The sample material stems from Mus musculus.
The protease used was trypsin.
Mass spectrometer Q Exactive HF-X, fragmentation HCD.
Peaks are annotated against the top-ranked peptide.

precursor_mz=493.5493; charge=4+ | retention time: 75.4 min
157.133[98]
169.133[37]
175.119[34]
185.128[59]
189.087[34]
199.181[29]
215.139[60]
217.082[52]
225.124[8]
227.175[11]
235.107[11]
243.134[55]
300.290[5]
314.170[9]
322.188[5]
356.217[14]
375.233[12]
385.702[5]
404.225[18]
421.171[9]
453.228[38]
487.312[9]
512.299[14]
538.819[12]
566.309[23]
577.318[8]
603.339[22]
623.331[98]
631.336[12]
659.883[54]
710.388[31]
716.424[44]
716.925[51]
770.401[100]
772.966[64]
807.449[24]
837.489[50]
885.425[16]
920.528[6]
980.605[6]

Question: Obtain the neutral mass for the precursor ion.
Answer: Evaluating 4 × (m/z − 1.00728) gives 1970.168 Da.

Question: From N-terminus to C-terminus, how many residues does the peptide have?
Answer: The peptide is 17 residues long.

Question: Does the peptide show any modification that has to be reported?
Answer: No reportable modification.

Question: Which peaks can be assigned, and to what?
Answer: 157.133 -> a(2), 175.119 -> y(1), 185.128 -> b(2), 199.181 -> LL-CO internal, 215.139 -> LE-CO internal, 225.124 -> LE-H2O internal, 227.175 -> LL internal, 243.134 -> LE internal, 314.170 -> ALE internal, 356.217 -> LEL internal, 375.233 -> y(3), 404.225 -> y(7)^2, 512.299 -> y(4), 538.819 -> y(9)^2, 603.339 -> y(10)^2, 659.883 -> y(11)^2, 710.388 -> y(6), 716.424 -> y(12)^2, 716.925 -> y(12)^2 M+1, 772.966 -> y(13)^2, 807.449 -> y(7), 837.489 -> y(14)^2, 920.528 -> y(8)

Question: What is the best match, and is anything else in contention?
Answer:
1) LALELLLERLPPTHSLR	99%

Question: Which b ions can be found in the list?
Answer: b2.